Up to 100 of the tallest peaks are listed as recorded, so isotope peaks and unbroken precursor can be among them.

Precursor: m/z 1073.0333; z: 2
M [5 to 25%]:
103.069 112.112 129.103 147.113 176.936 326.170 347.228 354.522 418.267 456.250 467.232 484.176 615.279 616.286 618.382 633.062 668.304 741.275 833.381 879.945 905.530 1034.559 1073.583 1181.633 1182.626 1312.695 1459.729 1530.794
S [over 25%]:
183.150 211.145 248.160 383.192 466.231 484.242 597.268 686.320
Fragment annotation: 466.231 b5-H2O, 484.242 b5, 686.320 b7, 597.268 b6-H2O, 211.145 b2, 183.150 a2, 383.192 b4, 248.160 y2, 615.279 b6, 1181.633 y11, 347.228 y3, 326.170 b3, 1034.559 y10, 1312.695 y12, 833.381 b8, 418.267 y4, 467.232 b5-H2O M+1, 618.382 y6, 668.304 b7-H2O, 147.113 y1, 129.103 y1-H2O, 1459.729 y13, 905.530 y9, 1530.794 y14, 616.286 b6 M+1, 112.112 a1
Top hit: (+26.02)-IADGTMAFMFESSLSLAVTK - good, 90%
Mods: an acetaldehyde adduct on the N-terminus
Precursor error: -0.6 ppm
Bonds covered: 15 of 19
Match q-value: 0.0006
Organism: Homo sapiens
Observed mass: 2144.052 Da
Stretches of unproven order: I1-A2, S12-L14, S15-L16

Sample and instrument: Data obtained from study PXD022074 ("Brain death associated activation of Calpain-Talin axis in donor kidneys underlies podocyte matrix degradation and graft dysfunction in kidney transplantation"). organism=Homo sapiens. The sample: run type: fraction series; material: kidney cortex biopsy, pooled; fraction: gel slice 13. Enzyme: trypsin. The measurements were made on Q Exactive HF.